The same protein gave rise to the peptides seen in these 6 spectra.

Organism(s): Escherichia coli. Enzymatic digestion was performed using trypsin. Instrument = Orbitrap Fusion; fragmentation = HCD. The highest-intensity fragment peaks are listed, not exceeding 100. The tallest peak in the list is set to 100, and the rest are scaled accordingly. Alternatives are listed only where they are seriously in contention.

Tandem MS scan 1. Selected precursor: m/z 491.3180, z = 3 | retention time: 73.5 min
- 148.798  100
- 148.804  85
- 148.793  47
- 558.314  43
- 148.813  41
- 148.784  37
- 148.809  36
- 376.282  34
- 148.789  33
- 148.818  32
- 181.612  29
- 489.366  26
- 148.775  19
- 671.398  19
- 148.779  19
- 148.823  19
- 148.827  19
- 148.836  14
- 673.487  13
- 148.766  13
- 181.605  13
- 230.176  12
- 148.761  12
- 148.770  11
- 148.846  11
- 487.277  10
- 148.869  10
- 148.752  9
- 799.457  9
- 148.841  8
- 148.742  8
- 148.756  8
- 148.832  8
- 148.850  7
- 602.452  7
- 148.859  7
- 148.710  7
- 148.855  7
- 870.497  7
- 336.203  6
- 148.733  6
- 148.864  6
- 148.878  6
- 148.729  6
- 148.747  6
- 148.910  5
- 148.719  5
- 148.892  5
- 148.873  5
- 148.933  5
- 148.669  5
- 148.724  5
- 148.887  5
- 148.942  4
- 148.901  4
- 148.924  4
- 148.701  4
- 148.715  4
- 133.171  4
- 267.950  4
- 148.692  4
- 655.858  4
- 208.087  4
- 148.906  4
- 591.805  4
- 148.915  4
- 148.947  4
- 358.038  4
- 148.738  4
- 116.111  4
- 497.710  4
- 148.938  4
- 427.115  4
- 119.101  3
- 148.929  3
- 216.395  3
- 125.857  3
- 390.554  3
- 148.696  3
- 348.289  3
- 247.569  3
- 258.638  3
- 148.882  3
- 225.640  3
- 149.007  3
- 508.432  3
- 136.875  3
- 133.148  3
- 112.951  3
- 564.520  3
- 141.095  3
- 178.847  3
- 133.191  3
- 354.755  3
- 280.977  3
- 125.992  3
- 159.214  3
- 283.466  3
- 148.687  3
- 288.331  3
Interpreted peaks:
  376.282 y1+ +K[TMT6plex]
  489.366 y2+ +L
  602.452 y3+ +L
  673.487 y4+ +A
  487.277 b3+ +[TMT6plex]-GAE
  558.314 b4+ +A
  671.398 b5+ +I
  799.457 b6+ +Q
  870.497 b7+ +A
Proposed peptides:
1. [TMT6plex]-GAEAIQALLK[TMT6plex] 0.99

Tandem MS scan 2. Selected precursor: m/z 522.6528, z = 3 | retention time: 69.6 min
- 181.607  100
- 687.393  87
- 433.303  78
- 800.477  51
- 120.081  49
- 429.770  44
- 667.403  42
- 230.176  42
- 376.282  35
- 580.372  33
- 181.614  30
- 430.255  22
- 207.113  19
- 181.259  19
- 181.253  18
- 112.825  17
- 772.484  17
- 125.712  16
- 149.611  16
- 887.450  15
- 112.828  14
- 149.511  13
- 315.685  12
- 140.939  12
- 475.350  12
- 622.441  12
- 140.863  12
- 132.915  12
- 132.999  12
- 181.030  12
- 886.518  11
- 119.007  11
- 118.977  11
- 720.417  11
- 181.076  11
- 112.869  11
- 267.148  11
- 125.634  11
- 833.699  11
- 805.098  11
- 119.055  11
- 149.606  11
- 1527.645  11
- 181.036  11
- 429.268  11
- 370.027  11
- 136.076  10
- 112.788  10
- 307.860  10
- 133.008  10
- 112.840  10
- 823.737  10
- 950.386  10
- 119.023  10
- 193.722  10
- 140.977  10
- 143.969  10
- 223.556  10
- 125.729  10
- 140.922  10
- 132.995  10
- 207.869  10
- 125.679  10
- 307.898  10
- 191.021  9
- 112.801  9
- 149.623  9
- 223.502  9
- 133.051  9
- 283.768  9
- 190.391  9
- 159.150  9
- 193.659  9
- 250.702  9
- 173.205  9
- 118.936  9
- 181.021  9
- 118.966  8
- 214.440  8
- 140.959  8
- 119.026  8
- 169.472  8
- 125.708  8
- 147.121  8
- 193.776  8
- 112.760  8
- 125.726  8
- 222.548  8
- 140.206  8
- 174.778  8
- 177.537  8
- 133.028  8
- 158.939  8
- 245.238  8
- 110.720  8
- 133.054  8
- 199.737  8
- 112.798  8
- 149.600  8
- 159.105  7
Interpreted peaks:
  376.282 y1+ +K[TMT6plex]
  433.303 y2+ +G
  580.372 y3+ +F
  667.403 y4+ +S
  430.255 b2+ +[TMT6plex]-AE
  687.393 b5+ +ISG
  800.477 b6+ +I
  772.484 a6+
  120.081 immonium F
Proposed peptides:
1. [TMT6plex]-AEISGIVSFGK[TMT6plex] 0.99

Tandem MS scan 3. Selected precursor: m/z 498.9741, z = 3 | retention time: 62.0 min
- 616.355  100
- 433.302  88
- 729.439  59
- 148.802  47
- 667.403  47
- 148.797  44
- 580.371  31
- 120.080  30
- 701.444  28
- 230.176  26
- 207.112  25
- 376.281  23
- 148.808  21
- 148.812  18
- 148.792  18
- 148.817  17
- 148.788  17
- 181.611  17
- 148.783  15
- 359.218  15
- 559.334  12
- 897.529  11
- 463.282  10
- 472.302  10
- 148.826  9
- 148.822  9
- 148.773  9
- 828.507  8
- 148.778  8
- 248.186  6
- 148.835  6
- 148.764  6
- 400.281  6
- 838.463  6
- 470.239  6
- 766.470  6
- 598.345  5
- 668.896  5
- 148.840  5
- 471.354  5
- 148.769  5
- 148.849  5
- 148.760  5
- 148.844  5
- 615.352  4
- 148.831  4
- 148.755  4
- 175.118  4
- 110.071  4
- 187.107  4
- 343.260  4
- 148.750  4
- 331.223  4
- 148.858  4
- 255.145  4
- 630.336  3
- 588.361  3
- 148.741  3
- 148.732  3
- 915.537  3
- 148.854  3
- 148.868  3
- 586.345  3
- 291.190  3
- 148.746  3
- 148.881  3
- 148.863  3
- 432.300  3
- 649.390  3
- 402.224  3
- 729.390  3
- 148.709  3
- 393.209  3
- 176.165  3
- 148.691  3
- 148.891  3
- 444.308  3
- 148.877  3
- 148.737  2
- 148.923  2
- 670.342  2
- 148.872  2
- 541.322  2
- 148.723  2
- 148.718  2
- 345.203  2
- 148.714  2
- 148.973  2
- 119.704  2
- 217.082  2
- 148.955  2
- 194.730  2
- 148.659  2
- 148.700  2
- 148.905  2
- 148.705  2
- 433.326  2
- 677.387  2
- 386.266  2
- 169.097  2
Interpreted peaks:
  376.281 y1+ +K[TMT6plex]
  433.302 y2+ +G
  580.371 y3+ +F
  667.403 y4+ +S
  766.470 y5+ +V
  359.218 b1+ +[TMT6plex]-E
  472.302 b2+ +I
  559.334 b3+ +S
  616.355 b4+ +G
  729.439 b5+ +I
  828.507 b6+ +V
  915.537 b7+ +S
  649.390 y4-H2O+
  541.322 b3-H2O+
  598.345 b4-H2O+
  897.529 b7-H2O+
  331.223 a1+
  444.308 a2+
  588.361 a4+
  701.444 a5+
  120.080 immonium F
Proposed peptides:
1. [TMT6plex]-EISGIVSFGK[TMT6plex] 0.99

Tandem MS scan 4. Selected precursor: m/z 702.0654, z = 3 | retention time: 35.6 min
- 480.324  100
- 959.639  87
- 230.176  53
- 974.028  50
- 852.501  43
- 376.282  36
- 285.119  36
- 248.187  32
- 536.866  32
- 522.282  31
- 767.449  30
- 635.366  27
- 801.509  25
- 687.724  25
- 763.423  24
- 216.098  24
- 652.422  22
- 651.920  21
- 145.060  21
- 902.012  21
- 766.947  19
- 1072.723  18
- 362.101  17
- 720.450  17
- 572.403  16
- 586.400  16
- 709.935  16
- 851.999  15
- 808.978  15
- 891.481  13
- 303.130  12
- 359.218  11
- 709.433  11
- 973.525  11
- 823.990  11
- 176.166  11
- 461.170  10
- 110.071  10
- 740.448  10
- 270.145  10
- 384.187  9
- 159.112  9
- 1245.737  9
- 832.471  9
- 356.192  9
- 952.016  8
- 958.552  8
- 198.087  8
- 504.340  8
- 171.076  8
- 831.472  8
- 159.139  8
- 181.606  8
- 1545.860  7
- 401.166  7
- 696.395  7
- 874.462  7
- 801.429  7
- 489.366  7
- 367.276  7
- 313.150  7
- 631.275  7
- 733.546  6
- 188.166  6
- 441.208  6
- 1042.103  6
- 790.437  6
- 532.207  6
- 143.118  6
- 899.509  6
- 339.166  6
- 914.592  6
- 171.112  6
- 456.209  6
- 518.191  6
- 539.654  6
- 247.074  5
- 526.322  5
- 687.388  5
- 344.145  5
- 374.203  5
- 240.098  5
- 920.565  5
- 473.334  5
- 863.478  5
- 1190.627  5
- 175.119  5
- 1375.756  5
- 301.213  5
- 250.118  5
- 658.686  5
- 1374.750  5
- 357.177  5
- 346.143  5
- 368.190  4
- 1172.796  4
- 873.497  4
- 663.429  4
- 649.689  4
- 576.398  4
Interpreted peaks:
  376.282 y1+ +K[TMT6plex]
  733.546 y2+ +K[TMT6plex]
  367.276 y2++
  959.639 y4+ +PE
  480.324 y4++
  1072.723 y5+ +I
  536.866 y5++
  586.400 y6++ +V
  651.920 y7++ +M
  709.433 y8++ +D
  766.947 y9++ +D
  851.999 y11++ +GI
  145.060 b2+ +SG
  216.098 b3+ +A
  303.130 b4+ +S
  198.087 b3-H2O+
  285.119 b4-H2O+
  384.187 b5-H2O+
  441.208 b6-H2O+
  696.395 p-NH3+++
  652.422 y7++ isotope
  709.935 y8++ isotope
  767.449 y9++ isotope
Proposed peptides:
1. SGASVGIDDMVIPEK[TMT6plex]K[TMT6plex] 0.99

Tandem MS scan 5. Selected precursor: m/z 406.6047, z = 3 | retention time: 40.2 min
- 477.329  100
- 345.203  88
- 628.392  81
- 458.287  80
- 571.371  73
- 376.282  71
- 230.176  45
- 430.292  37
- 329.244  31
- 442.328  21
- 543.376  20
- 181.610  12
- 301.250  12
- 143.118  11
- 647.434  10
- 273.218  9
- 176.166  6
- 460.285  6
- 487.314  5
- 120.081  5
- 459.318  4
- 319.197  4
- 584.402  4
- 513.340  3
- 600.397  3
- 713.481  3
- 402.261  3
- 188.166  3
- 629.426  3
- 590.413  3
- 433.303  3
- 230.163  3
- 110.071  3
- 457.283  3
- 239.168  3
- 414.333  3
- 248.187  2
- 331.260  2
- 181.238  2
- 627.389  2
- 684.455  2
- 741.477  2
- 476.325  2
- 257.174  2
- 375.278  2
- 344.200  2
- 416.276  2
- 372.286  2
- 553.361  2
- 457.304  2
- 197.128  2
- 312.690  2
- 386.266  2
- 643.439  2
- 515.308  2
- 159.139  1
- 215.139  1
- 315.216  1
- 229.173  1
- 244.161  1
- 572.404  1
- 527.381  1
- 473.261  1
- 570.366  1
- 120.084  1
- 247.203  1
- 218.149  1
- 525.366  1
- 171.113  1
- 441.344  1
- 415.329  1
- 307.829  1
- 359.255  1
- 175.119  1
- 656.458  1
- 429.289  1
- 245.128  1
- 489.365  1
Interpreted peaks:
  376.282 y1+ +K[TMT6plex]
  477.329 y2+ +T
  239.168 y2++
  590.413 y3+ +I
  647.434 y4+ +G
  345.203 b1+ +[TMT6plex]-D
  458.287 b2+ +L
  571.371 b3+ +L
  628.392 b4+ +G
  741.477 b5+ +I
  359.255 y1-NH3+
  459.318 y2-H2O+
  230.163 y2-H2O++
  572.404 y3-H2O+
  629.426 y4-H2O+
  315.216 y4-H2O++
  553.361 b3-H2O+
  430.292 a2+
  543.376 a3+
  600.397 a4+
  713.481 a5+
  143.118 LG-CO internal
  171.113 LG internal
Proposed peptides:
1. [TMT6plex]-DLLGITK[TMT6plex] 0.99

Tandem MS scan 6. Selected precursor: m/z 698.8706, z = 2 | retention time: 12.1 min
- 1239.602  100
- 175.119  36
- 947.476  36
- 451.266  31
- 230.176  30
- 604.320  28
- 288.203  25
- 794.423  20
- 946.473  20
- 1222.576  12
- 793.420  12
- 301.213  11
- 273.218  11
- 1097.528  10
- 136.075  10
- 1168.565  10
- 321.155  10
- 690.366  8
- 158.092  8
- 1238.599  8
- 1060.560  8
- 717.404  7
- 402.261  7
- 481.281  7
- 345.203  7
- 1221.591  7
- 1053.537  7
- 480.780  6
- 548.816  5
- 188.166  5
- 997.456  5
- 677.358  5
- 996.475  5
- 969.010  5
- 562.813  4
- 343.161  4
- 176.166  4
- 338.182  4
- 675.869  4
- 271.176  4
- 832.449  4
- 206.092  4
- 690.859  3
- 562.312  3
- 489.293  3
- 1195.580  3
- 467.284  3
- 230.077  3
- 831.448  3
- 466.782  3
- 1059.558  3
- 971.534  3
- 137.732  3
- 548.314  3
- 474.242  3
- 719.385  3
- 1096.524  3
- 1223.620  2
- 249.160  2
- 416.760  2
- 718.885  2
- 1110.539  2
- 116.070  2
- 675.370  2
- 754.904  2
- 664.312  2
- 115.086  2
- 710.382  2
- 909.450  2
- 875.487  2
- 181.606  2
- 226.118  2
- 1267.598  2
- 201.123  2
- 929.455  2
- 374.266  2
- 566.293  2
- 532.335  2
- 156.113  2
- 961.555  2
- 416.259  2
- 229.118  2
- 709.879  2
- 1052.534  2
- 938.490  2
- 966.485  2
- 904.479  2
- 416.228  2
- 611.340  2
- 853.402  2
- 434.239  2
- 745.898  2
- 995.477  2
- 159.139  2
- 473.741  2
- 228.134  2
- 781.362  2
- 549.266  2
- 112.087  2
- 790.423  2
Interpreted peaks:
  175.119 y1+ +R
  338.182 y2+ +Y
  451.266 y3+ +L
  566.293 y4+ +D
  793.420 y6+ +LN
  995.477 y8+ +SD
  1096.524 y9+ +T
  402.261 b2+ +[TMT6plex]-AT
  489.293 b3+ +S
  604.320 b4+ +D
  717.404 b5+ +L
  831.448 b6+ +N
  946.473 b7+ +D
  1059.558 b8+ +L
  158.092 y1-NH3+
  321.155 y2-NH3+
  434.239 y3-NH3+
  549.266 y4-NH3+
  929.455 b7-NH3+
  374.266 a2+
  690.366 p-NH3++
  343.161 DLN internal
  112.087 immonium R-NH3
  136.075 immonium Y
Proposed peptides:
1. [TMT6plex]-ATSDLNDLYR 0.99

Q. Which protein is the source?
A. DNA-directed RNA polymerase subunit beta' (rpoC, P0A8T8).

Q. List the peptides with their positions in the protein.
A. GAEAIQALLK (181-190), ATSDLNDLYR (261-270), SGASVGIDDMVIPEKK (635-650), AEISGIVSFGK (1157-1167), EISGIVSFGK (1158-1167), DLLGITK (1305-1311).

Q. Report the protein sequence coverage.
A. 54 of 1407 residues; coverage 4%.